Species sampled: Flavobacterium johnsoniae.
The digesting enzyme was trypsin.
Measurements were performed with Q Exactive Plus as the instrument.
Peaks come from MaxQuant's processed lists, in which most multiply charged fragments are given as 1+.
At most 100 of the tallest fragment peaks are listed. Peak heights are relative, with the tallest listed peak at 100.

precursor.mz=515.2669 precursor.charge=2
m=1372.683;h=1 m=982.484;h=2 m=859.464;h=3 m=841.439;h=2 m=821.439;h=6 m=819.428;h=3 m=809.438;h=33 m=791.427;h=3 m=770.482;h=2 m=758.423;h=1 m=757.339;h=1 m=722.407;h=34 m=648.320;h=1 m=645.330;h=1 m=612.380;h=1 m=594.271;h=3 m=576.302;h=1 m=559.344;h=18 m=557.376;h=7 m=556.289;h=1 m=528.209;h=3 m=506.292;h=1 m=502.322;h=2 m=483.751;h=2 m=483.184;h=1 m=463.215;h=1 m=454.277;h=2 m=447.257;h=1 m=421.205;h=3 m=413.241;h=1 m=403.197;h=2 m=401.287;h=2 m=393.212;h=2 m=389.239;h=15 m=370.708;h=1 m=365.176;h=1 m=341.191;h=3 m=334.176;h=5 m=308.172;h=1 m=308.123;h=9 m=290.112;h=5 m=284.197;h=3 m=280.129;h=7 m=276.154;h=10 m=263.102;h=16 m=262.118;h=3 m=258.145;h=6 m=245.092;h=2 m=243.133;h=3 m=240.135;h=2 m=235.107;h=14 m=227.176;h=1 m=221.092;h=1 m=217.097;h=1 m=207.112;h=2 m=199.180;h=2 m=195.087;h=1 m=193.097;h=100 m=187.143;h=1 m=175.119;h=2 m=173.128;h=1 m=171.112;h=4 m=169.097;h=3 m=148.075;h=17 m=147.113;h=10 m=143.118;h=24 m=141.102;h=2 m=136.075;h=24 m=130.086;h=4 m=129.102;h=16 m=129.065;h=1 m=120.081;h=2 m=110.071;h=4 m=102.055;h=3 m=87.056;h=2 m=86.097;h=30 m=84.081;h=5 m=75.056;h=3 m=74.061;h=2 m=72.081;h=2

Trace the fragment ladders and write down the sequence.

The precursor has m/z 515.2669 and charge 2+, which gives a neutral mass of 1028.519 Da.

The y ions, taken from the C-terminus, build up from water plus a proton (19.018):
y1 147.113: +128.095 = K
y2 276.154: +129.041 = E
y3 389.239: +113.085 = L/I
y4 502.322: +113.083 = L/I
y5 559.344: +57.022 = G
y6 722.407: +163.063 = Y
y7 809.438: +87.031 = S
Intact peptide (MH+) less the final y ion: 220.09 = Y with the terminal +57.02

From the N-terminus, the b series, with one proton (1.007) as its origin:
b1 221.092: +220.085 = Y with the terminal +57.02
b2 308.123: +87.031 = S
b4 528.209: +220.086 = a gap (could be G + Y, in either order)

Match = [+57.0215]-YSYGILEK, mass (calc.) = 1028.518 Da. The ladders do not distinguish L from I.

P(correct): 85%
Peak identities:
- 193.097: a1
- 722.407: y6
- 809.438: y7
- 86.097: immonium L/I
- 143.118: int(GI-CO)
- 136.075: immonium Y
- 559.344: y5
- 129.102: y1-H2O
- 389.239: y3
- 147.113: y1
- 276.154: y2
- 308.123: b2
- 280.129: a2
- 258.145: y2-H2O
- 290.112: b2-H2O
- 84.081: immonium K-NH3
- 334.176: int(YGI)
- 171.112: int(GI)
- 130.086: y1-NH3
- 243.133: int(LE)
- 421.205: int(SYGI)
- 102.055: immonium E
- 284.197: int(GIL)
- 528.209: b4
- 791.427: y7-H2O
- 199.180: int(IL-CO)
- 502.322: y4
- 447.257: int(YGIL)
- 413.241: int(GILE)
- 221.092: b1
- 227.176: int(IL)